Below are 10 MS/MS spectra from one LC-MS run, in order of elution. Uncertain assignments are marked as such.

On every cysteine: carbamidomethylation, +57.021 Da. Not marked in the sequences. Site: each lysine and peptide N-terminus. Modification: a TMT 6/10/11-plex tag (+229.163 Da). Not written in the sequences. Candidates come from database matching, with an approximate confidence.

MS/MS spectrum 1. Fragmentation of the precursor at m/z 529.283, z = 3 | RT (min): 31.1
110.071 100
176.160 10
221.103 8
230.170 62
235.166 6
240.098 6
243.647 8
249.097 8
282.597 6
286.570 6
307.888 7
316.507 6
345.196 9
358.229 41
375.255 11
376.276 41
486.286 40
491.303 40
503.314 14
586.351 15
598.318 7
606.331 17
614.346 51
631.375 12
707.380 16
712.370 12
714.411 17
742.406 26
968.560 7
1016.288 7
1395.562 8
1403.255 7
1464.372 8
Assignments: y1 (376.276), y2 (491.303), y3 (606.331), y4 (707.380), b1 (358.229), b2 (486.286), b3 (614.346), b4 (742.406), a3 (586.351), a4 (714.411), immonium H (110.071), cleaved tag (230.170)
Best candidate: QQQQHTN(+0.98)DK
Confidence in the match: high, 90%
Mods: deamidation on N7; Chemical formula: C60[13C]8H110N18[15N]2O23; Monoisotopic mass: 1584.8262 Da; Source protein: WD repeat-containing protein 62 (WDR62, O43379)

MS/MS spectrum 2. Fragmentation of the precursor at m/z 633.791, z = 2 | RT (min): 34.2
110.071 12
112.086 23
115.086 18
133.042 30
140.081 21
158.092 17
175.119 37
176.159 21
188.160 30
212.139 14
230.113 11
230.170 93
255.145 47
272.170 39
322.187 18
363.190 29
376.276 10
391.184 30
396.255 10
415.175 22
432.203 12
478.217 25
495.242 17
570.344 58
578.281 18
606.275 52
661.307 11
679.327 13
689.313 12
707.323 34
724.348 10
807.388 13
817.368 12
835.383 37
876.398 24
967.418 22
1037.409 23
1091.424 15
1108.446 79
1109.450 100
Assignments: y1 (175.119), y2 (272.170), y3 (432.203), y5 (661.307), b3 (606.275), b4 (707.323), b5 (835.383), y1-NH3 (158.092), y2-NH3 (255.145), y3-NH3 (415.175), b4-H2O (689.313), b5-H2O (817.368), a3 (578.281), a4 (679.327), a5 (807.388), immonium R-NH3 (112.086), immonium C(cam) (133.042), cleaved tag (230.170)
Best candidate: CSQ(+0.98)TQCPR
Confidence in the match: moderate, 80%

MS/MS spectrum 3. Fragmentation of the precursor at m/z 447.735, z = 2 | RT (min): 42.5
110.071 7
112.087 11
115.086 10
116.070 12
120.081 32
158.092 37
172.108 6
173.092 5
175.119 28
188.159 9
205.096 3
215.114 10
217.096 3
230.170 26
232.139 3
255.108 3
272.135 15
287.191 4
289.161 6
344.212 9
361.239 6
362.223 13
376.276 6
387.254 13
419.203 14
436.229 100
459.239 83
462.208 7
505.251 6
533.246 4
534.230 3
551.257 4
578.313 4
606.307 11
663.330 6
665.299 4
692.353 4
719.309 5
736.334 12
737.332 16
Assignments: y1 (175.119), y2 (232.139), y3 (289.161), y4 (436.229), y5 (551.257), b1 (287.191), b2 (344.212), b3 (459.239), b4 (606.307), b5 (663.330), y1-NH3 (158.092), y2-NH3 (215.114), y3-NH3 (272.135), y4-NH3 (419.203), y5-NH3 (534.230), a4 (578.313), internal FG (205.096), immonium R-NH3 (112.087), immonium F (120.081), cleaved tag (230.170)
Best candidate: GGN(+0.98)FGGR
Confidence in the match: very high, 99%
Mods: deamidation on N3; Chemical formula: C35[13C]4H60N11[15N]O12; Monoisotopic mass: 893.4558 Da

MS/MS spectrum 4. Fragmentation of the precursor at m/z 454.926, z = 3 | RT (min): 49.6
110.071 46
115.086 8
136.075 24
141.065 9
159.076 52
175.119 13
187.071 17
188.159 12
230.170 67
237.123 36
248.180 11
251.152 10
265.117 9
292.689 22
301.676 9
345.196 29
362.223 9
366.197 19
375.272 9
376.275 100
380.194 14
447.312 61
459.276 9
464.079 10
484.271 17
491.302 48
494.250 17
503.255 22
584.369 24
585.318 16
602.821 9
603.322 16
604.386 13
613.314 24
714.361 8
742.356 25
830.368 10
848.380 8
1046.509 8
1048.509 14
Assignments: y1 (376.275), y2 (491.302), y3 (604.386), b1 (345.196), b2++ (251.152), b4++ (380.194), b6++ (494.250), b2-NH3 (484.271), b3-NH3 (613.314), b4-NH3 (742.356), cleaved tag (230.170)
Best candidate: N(+0.98)REELDK
Confidence in the match: very high, 99%
Mods: deamidation on N1; Chemical formula: C52[13C]8H101N13[15N]2O20; Monoisotopic mass: 1361.7556 Da

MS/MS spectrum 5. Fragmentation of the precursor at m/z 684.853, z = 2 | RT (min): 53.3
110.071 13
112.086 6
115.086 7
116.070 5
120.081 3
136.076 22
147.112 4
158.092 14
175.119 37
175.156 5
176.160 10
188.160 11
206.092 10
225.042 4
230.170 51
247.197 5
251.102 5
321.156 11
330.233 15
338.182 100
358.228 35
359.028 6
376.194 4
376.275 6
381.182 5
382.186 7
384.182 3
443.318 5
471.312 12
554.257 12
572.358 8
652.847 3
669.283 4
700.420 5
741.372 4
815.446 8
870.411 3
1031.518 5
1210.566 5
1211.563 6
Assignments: y1 (175.119), y2 (338.182), y4 (554.257), y5 (669.283), b1 (358.228), b2 (471.312), b3 (572.358), b4 (700.420), b5 (815.446), b7 (1031.518), y1-NH3 (158.092), y2-NH3 (321.156), a1 (330.233), a2 (443.318), immonium R-NH3 (112.086), immonium Y (136.076), cleaved tag (230.170)
Best candidate: QITQN(+0.98)TDYR
Confidence in the match: very high, 99%
Mods: deamidation on N5; Chemical formula: C55[13C]4H94N15[15N]O21; Monoisotopic mass: 1367.6884 Da; Source protein: Golgi apparatus protein 1 (GLG1, Q92896)

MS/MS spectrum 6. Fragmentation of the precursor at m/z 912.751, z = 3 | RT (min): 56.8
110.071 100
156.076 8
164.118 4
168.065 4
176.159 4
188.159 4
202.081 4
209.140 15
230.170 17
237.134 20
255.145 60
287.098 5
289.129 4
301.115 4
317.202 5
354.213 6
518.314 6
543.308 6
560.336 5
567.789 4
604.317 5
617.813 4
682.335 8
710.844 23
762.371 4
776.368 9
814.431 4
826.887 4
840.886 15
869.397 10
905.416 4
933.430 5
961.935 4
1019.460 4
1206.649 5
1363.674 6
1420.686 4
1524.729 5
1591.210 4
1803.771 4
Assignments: y2 (255.145), y3 (354.213), b1 (317.202), b3 (560.336), b10++ (617.813), b11 (1363.674), b11++ (682.335), b12 (1420.686), b12++ (710.844), b13++ (776.368), b14++ (840.886), b15++ (869.397), b17++ (933.430), b18++ (961.935), b19++ (1019.460), y2-H2O (237.134), b3-NH3 (543.308), b6-NH3 (814.431), internal SN (202.081), internal GGN(+0.98)G (287.098), internal AGGN(+0.98) (301.115), immonium H (110.071), cleaved tag (230.170)
Best candidate: SSRPSSSQSTEGMEGAGGN(+0.98)GSSNVHV
Confidence in the match: moderate, 80%
Close rivals: SSRPSSSQSTEGMEGAGGNGSSN(+0.98)VHV - very low, 10%
Source protein: Polycystin-2 (PKD2, Q13563)

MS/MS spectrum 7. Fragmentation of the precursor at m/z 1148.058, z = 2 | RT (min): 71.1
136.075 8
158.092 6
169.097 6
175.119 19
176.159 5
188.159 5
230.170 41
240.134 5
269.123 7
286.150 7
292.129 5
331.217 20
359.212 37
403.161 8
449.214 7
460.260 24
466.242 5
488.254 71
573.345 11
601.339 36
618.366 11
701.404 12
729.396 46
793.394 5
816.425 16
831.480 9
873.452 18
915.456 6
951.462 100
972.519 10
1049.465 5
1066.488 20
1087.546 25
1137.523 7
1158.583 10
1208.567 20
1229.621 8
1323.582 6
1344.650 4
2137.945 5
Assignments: y1 (175.119), y3 (466.242), y6 (793.394), y8 (951.462), y9 (1066.488), y10 (1137.523), y11 (1208.567), y12 (1323.582), b1 (359.212), b2 (488.254), b3 (601.339), b4 (729.396), b5 (816.425), b6 (873.452), b7 (972.519), b8 (1087.546), b9 (1158.583), b10 (1229.621), b11 (1344.650), y1-NH3 (158.092), y2-NH3 (286.150), y3-NH3 (449.214), y9-NH3 (1049.465), a1 (331.217), a2 (460.260), a3 (573.345), a4 (701.404), internal QY (292.129), immonium Y (136.075), cleaved tag (230.170)
Best candidate: EELQSGVDAAN(+0.98)SAAQQYQR
Confidence in the match: very high, 99%
Mods: deamidation on N11; Chemical formula: C92[13C]4H152N27[15N]O37; Monoisotopic mass: 2294.0978 Da; Source protein: Ras GTPase-activating-like protein IQGAP1 (IQGAP1, P46940)

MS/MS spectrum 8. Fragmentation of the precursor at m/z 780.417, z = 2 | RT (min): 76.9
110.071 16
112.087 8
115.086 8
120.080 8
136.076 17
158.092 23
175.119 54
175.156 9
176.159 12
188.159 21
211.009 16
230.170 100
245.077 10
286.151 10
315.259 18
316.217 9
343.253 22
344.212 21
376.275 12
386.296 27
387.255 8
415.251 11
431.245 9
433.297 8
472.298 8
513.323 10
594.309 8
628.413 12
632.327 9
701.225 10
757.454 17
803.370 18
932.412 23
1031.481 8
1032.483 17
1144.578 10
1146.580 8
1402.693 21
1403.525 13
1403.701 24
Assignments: y1 (175.119), y6 (628.413), y7 (757.454), b1 (344.212), b2 (415.251), b6 (803.370), b7 (932.412), b8 (1031.481), y1-NH3 (158.092), y3-NH3 (286.151), a1 (316.217), a2 (387.255), immonium R-NH3 (112.087), cleaved tag (230.170)
Best candidate: NASGEDEVLLGAR
Confidence in the match: very high, 99%
Mods: only the fixed ones; Chemical formula: C62[13C]4H111N18[15N]O24; Monoisotopic mass: 1558.8154 Da; Source protein: ATP-binding cassette sub-family C member 3 (ABCC3, O15438)

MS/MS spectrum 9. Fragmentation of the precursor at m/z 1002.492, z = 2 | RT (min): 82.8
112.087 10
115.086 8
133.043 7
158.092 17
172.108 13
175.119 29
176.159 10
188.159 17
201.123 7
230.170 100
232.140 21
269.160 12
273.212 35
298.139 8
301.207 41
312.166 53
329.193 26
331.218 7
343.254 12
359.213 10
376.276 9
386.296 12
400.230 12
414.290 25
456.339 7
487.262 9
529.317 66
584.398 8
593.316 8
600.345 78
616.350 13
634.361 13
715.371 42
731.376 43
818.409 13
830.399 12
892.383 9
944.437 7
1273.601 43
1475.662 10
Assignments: y1 (175.119), y2 (232.140), y3 (329.193), y4 (400.230), y5 (487.262), y6 (600.345), y7 (715.371), y8 (830.399), y9 (944.437), y12 (1273.601), y14 (1475.662), b1 (301.207), b2 (414.290), b3 (529.317), b4 (616.350), b5 (731.376), b6 (818.409), y1-NH3 (158.092), y3-NH3 (312.166), a1 (273.212), a2 (386.296), internal SL (201.123), immonium R-NH3 (112.087), cleaved tag (230.170)
Best candidate: ALDSN(+0.98)SLENDDLSAPGR
Confidence in the match: very high, 99%
Mods: deamidation on N5; Chemical formula: C79[13C]4H135N22[15N]O34; Monoisotopic mass: 2002.9646 Da; Source protein: Leucine-rich repeat flightless-interacting protein 1 (LRRFIP1, Q32MZ4)

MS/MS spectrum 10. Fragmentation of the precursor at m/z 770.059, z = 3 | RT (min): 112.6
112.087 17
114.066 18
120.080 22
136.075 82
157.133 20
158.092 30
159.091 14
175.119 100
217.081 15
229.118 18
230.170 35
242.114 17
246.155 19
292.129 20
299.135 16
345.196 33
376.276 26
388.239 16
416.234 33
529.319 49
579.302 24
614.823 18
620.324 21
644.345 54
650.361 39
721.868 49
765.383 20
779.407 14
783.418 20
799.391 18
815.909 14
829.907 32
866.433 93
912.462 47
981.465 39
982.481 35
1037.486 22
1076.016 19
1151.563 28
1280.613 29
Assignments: y1 (175.119), y2 (246.155), y5 (650.361), y6 (779.407), y7 (866.433), y8 (981.465), y10 (1151.563), y11 (1280.613), y17++ (982.481), b1 (345.196), b2 (416.234), b3 (529.319), b4 (644.345), b8++ (579.302), b9++ (614.823), b11++ (721.868), b12++ (765.383), b13++ (829.907), y1-NH3 (158.092), b5-NH3 (783.418), b6-NH3 (912.462), a2 (388.239), internal SE (217.081), internal ID (229.118), internal YQ (292.129), immonium R-NH3 (112.087), immonium Y (136.075), cleaved tag (230.170)
Best candidate: DAIDREVEAVDSEYQLAR
Confidence in the match: very high, 99%
Mods: only the fixed ones; Chemical formula: C95[13C]4H159N26[15N]O36; Monoisotopic mass: 2307.1546 Da; Source protein: Nardilysin (NRDC, O43847)

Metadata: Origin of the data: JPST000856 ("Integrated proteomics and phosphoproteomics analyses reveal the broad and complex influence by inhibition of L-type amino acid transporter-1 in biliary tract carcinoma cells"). The biological material was derived from Homo sapiens. The sample: strain: KKU-100; material: biliary tract cancer cells; extract: whole proteome. Proteins were cut into peptides with trypsin. MS/MS acquired on Q Exactive.